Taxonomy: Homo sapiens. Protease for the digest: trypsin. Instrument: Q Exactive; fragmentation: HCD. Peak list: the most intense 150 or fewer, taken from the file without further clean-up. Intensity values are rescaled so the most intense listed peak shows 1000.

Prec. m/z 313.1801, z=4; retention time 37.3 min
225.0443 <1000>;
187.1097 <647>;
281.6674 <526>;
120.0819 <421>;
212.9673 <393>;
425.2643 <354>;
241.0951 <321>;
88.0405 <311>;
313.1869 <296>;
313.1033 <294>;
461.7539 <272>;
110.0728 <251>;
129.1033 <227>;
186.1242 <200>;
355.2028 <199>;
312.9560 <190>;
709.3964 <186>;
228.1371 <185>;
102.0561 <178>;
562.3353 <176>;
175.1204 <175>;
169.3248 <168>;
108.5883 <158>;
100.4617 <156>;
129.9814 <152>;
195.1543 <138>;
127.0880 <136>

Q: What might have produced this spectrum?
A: DVINVFHHLR - near certain, 99%

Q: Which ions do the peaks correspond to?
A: [(175.12, "y1"), (425.26, "y3"), (562.34, "y4"), (281.67, "y4^2"), (709.40, "y5"), (355.20, "y5^2"), (461.75, "y7^2"), (88.04, "a1"), (187.11, "a2"), (228.14, "internal IN"), (110.07, "Imm-H"), (120.08, "Imm-F")]